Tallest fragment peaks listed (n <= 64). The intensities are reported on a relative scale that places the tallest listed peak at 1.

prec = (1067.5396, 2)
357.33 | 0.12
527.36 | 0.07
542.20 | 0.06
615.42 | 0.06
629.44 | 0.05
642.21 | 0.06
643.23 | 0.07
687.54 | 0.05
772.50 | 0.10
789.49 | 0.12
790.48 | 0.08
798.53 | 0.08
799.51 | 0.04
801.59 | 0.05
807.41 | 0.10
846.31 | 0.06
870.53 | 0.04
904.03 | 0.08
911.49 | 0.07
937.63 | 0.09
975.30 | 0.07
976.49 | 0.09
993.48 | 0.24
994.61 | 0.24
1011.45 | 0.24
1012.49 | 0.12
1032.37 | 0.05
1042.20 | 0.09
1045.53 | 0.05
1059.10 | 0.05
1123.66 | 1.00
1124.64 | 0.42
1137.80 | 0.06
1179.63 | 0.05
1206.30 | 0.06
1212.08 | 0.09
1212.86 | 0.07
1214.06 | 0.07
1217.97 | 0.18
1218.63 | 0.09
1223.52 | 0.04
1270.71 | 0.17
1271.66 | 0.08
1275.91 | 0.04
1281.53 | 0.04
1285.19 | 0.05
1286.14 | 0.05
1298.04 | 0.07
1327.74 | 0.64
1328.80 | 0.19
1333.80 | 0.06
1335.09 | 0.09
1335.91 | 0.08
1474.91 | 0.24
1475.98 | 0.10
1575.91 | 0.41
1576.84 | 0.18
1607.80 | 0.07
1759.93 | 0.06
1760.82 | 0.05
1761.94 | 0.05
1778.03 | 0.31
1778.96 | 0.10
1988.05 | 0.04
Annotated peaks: 357.33 y3, 527.36 y5, 798.53 y8, 911.49 y9, 1123.66 y11, 1270.71 y12, 1327.74 y13, 1474.91 y14, 1575.91 y15, 807.41 b7, 1011.45 b9, 1223.52 b11, 1607.80 b15, 1778.03 b17, 1988.05 b19, 542.20 b5-NH3, 642.21 b6-H2O, 643.23 b6-NH3, 789.49 b7-H2O, 846.31 b8-H2O, 993.48 b9-H2O, 994.61 b9-NH3, 1759.93 b17-H2O, 799.51 y8+i, 1012.49 b9+i, 1124.64 y11+i, 1271.66 y12+i, 1328.80 y13+i, 1475.98 y14+i, 1576.84 y15+i, 1778.96 b17+i
Candidates:
#1 SEDNITFGFPDLGVDGIPIK	very strong
Modifications: none; Formula: C97H148N22O32; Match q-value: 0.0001; Protein match: HicB-like antitoxin of toxin-antitoxin system domain-containing protein (B2M23_12690, A0AAC9QVF1); Residues: 19-38; Species: Eubacterium limosum; Observed mass: 2133.065 Da; Order not fixed by the main ion series: S1-I5, P10-D11, G13-D15, G16-I17, P18-I19

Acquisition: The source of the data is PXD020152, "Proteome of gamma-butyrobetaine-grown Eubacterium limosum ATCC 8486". Sample source (organism): Eubacterium limosum. Sample conditions: strain: ATCC 8486; genome: CP019962.1; material: cells; treatment: gamma-butyrobetaine as growth substrate; dose: 50 mM; medium: defined anaerobic low salt medium. The proteins underwent trypsin digestion. The measurements were made on Orbitrap Fusion. Fragment m/z values are accurate only to about 0.5.